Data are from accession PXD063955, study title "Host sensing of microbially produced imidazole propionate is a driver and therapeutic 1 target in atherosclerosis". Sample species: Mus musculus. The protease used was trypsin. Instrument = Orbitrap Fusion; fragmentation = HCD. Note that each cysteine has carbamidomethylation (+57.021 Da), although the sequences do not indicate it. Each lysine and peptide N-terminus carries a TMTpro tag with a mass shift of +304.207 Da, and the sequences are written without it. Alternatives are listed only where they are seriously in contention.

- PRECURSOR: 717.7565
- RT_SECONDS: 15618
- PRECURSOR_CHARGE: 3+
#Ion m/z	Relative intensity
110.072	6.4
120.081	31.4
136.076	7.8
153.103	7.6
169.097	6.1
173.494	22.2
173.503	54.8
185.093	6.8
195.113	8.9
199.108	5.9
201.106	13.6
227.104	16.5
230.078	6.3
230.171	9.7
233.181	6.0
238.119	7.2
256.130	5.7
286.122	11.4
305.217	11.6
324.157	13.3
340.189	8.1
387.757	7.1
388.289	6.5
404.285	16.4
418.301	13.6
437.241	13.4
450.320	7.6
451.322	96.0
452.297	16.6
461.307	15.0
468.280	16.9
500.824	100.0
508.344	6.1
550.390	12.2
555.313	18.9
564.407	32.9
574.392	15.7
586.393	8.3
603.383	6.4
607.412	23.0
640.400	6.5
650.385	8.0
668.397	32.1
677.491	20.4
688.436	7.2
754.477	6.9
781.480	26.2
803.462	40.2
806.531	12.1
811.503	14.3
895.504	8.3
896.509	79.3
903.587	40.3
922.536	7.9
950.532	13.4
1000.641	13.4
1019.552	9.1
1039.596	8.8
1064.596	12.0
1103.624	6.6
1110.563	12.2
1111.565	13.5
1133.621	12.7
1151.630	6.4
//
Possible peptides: {"YSLIDPASPPELLK": "high, 99%"}
Mass error: -0.3 ppm | Intensity explained: 59% | Residues whose order the peaks leave open: P6-A7
Assigned peaks: 451.322 (y_1+) | 564.407 (y_2+) | 677.491 (y_3+) | 806.531 (y_4+) | 903.587 (y_5+) | 452.297 (y_5++) | 1000.641 (y_6+) | 500.824 (y_6++) | 468.280 (b_1+) | 555.313 (b_2+) | 668.397 (b_3+) | 781.480 (b_4+) | 896.509 (b_5+) | 1064.596 (b_7+) | 1151.630 (b_8+) | 650.385 (b_3-H2O+) | 1133.621 (b_8-H2O+) | 640.400 (a_3+) | 169.097 (PA internal) | 185.093 (SP internal) | 195.113 (PP internal) | 199.108 (PE-CO internal) | 227.104 (PE internal) | 238.119 (PAS-H2O internal) | 256.130 (PAS internal) | 324.157 (PPE internal) | 340.189 (PEL internal) | 437.241 (PPEL internal) | 136.076 (imm(Y)) | 305.217 (whole tag)
Looks chimeric with: VGINDFCPMGFGVK [z=3] - 461.307 (b_2+) | 550.390 (y_2+) | 574.392 (b_3+) | 607.412 (y_3+) | 688.436 (b_4+) | 754.477 (y_4+) | 803.462 (b_5+) | 811.503 (y_5+) | 950.532 (b_6+) | 1039.596 (y_7+) | 1110.563 (b_7+)